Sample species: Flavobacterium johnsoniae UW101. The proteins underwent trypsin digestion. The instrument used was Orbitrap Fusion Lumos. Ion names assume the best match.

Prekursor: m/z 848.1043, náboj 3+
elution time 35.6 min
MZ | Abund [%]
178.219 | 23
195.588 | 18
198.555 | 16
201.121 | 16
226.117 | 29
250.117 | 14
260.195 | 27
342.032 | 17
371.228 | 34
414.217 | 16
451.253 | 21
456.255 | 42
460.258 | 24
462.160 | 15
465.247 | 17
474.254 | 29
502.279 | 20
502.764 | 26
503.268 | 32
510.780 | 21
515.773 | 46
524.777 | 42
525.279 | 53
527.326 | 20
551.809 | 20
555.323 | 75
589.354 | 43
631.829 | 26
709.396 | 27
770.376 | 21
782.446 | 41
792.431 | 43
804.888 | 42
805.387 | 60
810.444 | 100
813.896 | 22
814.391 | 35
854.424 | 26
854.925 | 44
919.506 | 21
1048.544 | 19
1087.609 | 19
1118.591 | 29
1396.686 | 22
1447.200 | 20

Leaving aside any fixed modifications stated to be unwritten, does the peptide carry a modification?
No.

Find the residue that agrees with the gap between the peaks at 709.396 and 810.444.
For a gap of 101.048, the match is threonine (T), with residue mass 101.048.

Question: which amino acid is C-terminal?
Lysine, K.

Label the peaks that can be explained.
y2 260.195
y5 589.354
y10 1118.591
b4 456.255
b5 555.323
b7 709.396
b8 810.444
b9^2+ 474.254
b10 1048.544
b10^2+ 524.777
b14^2+ 770.376
b15^2+ 813.896
y3-H2O 371.228
b8-H2O 792.431
b9-H2O^2+ 465.247
b10-H2O^2+ 515.773
b15-H2O^2+ 804.888
b15-NH3^2+ 805.387
b16-H2O^2+ 854.424
a5 527.326
a8 782.446
int TV 201.121
b10^2+ isotope 525.279
b15^2+ isotope 814.391
b16-H2O^2+ isotope 854.925

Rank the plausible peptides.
{"RIGEVPGTHTVNYDSVIDSIEIK": 0.99}

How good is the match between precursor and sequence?
Since the calculated m/z is 848.1098, the error works out to -6.4 ppm.

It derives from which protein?
4-hydroxy-tetrahydrodipicolinate reductase (dapB, A5FNI0), residues 175 to 197.

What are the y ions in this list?
y2, y5 and y10.

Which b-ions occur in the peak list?
b4, b5, b7, b8, b9, b10, b14 and b15.